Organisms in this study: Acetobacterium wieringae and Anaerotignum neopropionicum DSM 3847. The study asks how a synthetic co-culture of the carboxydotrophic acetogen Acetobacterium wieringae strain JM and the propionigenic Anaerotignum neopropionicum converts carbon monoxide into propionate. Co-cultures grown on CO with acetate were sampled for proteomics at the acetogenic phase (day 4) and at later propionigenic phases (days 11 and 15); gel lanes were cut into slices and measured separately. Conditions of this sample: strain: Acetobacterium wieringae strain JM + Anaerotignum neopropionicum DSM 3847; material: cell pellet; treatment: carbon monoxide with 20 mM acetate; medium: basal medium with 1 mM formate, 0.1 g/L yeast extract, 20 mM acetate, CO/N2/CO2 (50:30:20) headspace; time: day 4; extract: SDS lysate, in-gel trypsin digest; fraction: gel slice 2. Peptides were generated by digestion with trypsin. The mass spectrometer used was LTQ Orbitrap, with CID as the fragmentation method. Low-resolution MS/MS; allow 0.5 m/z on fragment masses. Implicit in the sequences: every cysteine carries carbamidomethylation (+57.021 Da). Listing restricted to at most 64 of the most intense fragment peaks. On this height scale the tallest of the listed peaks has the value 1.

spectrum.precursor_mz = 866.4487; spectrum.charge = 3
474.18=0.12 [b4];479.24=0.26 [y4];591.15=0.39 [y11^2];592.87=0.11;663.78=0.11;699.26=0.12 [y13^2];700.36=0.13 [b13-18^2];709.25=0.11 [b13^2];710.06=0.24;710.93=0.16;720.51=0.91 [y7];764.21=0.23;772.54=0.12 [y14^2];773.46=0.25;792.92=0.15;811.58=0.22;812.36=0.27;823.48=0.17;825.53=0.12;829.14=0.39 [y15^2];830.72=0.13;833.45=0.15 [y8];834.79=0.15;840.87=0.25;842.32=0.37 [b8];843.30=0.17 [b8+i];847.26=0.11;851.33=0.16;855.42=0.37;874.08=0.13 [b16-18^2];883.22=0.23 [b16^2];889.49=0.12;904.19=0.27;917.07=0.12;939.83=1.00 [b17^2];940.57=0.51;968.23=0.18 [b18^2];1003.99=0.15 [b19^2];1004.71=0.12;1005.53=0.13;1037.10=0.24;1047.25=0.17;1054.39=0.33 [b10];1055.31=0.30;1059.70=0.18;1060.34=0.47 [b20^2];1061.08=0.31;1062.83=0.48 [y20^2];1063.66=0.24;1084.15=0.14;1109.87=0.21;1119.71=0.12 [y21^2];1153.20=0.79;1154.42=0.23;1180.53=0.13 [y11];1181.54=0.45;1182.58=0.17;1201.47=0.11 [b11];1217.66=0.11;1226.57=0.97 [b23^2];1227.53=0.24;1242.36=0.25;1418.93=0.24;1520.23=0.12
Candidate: VFLNPGDVVLM(ox)ESPSYLGAINAFK
Probability: 90%
Mods: oxidation on M11; Elemental formula: C120H185N27O35S; Theoretical neutral mass: 2596.3247 Da; Precursor error: -0.2 ppm; Matched intensity: 46%; Backbone bonds with an ion: 13 of 23; Protein: 2-aminoadipate transaminase (lysN_3, A0A136WI92)